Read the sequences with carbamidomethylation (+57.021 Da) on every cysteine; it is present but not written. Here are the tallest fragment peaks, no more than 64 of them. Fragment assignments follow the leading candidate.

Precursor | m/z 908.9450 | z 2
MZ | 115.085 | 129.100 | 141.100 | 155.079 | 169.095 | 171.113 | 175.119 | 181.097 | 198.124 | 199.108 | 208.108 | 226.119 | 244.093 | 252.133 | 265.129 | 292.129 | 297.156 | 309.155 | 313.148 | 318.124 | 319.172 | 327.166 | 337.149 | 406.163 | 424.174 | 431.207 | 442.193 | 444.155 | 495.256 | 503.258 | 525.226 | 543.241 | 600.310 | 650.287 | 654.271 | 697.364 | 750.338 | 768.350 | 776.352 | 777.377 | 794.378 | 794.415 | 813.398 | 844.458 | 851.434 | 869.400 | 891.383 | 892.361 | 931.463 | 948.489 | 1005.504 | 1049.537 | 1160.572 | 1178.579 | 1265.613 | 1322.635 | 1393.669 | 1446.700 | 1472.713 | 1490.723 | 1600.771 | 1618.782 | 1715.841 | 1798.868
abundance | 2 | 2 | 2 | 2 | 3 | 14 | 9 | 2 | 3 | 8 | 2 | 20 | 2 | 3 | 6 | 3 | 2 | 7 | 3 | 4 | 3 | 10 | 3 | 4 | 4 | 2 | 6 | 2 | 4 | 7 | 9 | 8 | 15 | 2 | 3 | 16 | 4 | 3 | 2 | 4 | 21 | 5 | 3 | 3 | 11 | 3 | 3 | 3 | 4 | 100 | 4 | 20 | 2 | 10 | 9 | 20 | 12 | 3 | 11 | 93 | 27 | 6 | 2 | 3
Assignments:
175.12  y1 +R
319.17  y3 +GS
503.26  y5 +PS
600.31  y6 +P
697.36  y7 +P
794.42  y8 +P
851.43  y9 +G
948.49  y10 +P
1049.54  y11 +T
1178.58  y12 +E
1265.61  y13 +S
1322.64  y14 +G
1393.67  y15 +A
1490.72  y16 +P
1618.78  y17 +Q
1715.84  y18 +P
199.11  b2 +TP
327.17  b3 +Q
495.26  b5 +PA
768.35  b8 +GSE
869.40  b9 +T
931.46  y10-NH3
1160.57  y12-H2O
1472.71  y16-H2O
1600.77  y17-H2O
181.10  b2-H2O
309.16  b3-H2O
750.34  b8-H2O
171.11  a2
198.12  int. PQ-CO
226.12  int. PQ
252.13  int. PGP
297.16  int. QPA
442.19  int. PAGSE
543.24  int. PAGSET
Best hit: TPQPAGSETPGPPPPSGSR
Confidence: near certain, 99%
PTMs: none
Elemental formula: C77H121N23O28
Calculated mass: 1815.8751 Da
Bonds covered: 16 of 18
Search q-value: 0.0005
Protein match: Negative elongation factor E isoform X1 (LOC118273345, A0A9R0DAF8)
Protein positions: 153-171

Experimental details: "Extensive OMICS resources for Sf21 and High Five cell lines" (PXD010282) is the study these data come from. Species in the dataset: Spodoptera frugiperda and Trichoplusia ni. Protein cleavage by trypsin. Multiply charged fragments may be listed at their singly charged m/z, since the data were charge-deconvoluted.